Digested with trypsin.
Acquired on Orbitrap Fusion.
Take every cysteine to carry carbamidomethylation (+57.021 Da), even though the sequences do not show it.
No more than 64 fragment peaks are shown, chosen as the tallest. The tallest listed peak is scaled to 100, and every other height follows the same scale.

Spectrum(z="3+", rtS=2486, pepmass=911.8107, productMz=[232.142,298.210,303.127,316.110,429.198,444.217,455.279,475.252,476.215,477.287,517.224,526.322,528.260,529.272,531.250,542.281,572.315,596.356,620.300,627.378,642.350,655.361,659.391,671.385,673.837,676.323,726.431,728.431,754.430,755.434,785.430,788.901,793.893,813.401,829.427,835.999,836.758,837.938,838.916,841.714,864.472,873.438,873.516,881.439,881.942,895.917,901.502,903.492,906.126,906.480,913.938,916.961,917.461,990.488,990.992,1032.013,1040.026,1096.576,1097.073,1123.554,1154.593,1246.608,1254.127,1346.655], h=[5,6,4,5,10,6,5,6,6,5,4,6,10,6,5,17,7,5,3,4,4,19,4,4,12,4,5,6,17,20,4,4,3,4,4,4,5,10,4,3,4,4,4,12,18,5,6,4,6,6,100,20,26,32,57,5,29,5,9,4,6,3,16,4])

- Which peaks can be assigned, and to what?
  y18 2+ iso1 (990.992); y18 2+ (990.488); y19 2+ (1040.026); y17 2+ iso1 (917.461); y17 2+ (916.961); b6 (655.361); y16 2+ iso1 (881.942); b7 (754.430); b5 (542.281); y23 2+ (1254.127); y12 2+ (673.837); y16 2+ (881.439); y15 2+ (837.938); IAED internal (429.198); y20 2+ iso1 (1097.073); y5 (572.315); y4 (444.217); precursor-NH3 3+ (906.126); b8 (901.502); b3 (298.210); DLVF internal (475.252); y20 2+ (1096.576); y2 (232.142); y6 (671.385); STN internal (303.127); y12 (1346.655); y7 (785.430); y15-NH3 2+ (829.427)

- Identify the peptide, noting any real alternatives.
  LIAEDLVFASTNLPTEAYNVKPN[Deamidated]GR, 95%

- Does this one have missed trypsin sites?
  No missed cleavages.

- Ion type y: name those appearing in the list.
  y2, y4, y5, y6, y7, y12, y15, y16, y17, y18, y19, y20 and y23.